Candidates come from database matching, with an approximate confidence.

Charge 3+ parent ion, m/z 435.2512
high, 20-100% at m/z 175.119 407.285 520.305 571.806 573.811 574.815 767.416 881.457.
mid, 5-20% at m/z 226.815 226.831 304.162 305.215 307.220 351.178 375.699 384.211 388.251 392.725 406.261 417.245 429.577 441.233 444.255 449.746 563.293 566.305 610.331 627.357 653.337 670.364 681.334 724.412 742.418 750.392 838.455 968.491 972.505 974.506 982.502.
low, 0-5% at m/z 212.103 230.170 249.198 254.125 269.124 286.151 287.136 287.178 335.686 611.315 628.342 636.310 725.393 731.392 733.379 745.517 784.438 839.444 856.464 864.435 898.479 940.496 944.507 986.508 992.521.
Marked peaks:
- y1, 175.119
- y2, 304.162
- y3, 417.245
- y4++, 287.178
- y6, 784.438
- y6++, 392.725
- y7, 898.479
- y7++, 449.746
- b1, 406.261
- b2, 520.305
- b5++, 444.255
- y2-H2O, 286.151
- y2-NH3, 287.136
- y5-NH3, 670.364
- y5-NH3++, 335.686
- y6-NH3, 767.416
- y6-NH3++, 384.211
- y7-NH3, 881.457
- y7-NH3++, 441.233
- precursor-NH3+++, 429.577
- int(PNRIE), 610.331
- intact tag, 305.215
Top hit: (+304.21)-TNPNRIER
Estimated confidence: very high, 99%
Modifications: a TMTpro tag on the N-terminus; Elemental formula: C48[13C]7H95N17[15N]2O17; Calculated mass: 1302.7329 Da; Matched intensity: 41%; Bond coverage: 6 of 7; Source protein: DUF4442 domain-containing protein (Bd2157, Q6ML61); Location: 144-151; Order not fixed by the main ion series: P3-N4

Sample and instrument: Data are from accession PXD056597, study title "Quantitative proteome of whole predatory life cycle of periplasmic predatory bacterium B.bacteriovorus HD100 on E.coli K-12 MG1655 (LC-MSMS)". Sample: Bdellovibrio bacteriovorus HD100. Conditions of this sample: strain: HD100 and K-12 MG1655; material: cell pellet; genotype: wild type; medium: Ca/HEPES buffer. Peptides were produced with trypsin as the protease. Instrument = Orbitrap Fusion Lumos.